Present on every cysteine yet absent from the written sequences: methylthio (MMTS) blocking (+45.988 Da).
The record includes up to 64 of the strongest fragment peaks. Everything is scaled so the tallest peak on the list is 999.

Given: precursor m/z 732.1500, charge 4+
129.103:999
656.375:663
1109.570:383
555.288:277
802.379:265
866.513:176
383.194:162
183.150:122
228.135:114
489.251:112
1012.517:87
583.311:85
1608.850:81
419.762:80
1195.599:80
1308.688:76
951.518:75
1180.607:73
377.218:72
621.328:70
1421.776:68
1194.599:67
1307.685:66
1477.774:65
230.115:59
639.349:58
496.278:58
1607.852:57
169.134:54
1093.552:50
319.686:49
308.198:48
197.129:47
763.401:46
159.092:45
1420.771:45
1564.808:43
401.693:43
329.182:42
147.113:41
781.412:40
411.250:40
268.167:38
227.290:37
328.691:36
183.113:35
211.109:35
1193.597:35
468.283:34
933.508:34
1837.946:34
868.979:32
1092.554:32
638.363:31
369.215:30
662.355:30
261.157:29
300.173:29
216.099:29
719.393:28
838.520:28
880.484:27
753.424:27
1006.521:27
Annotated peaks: 129.103 is y1-H2O, 147.113 is y1, 169.134 is int PV-CO, 197.129 is int PV, 216.099 is int TN, 261.157 is y2, 268.167 is int PVA, 308.198 is int PIP, 319.686 is b7-H2O(2+), 328.691 is b7(2+), 369.215 is int PTVA, 377.218 is b8(2+), 383.194 is int PVAD, 401.693 is y7(2+), 489.251 is y4, 496.278 is int PVADI, 555.288 is y10(2+), 583.311 is int PVADIS, 621.328 is int PPIPSE, 638.363 is b7-H2O, 639.349 is b7-NH3, 656.375 is b7, 753.424 is b8, 802.379 is y7, 838.520 is a9, 866.513 is b9, 1012.517 is y9, 1109.570 is y10, 1180.607 is y11, 1477.774 is y14, 1564.808 is y15
Candidate sequences:
* KIGAATNPIPVADISPTVAPPIPSEPMNK - very likely, 90%
Precursor error: +0.9 ppm
Intensity explained: 71%
Bonds covered: 12 of 28
Neutral mass: 2924.571 Da
Order not fixed by the main ion series: K1-N7, P10-I14, P16-V18, P21-I22, P23-E25, P26-M27

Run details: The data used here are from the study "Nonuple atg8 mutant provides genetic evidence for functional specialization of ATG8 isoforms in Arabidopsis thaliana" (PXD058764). Species of origin: Arabidopsis thaliana. Experimental condition: strain: Col-0; material: seedlings, 7-day-old; extract: streptavidin pull-down of biotinylated proteins, on-bead trypsin digest. Digestion protease: trypsin. MS/MS on Orbitrap Exploris 480, fragmentation by HCD.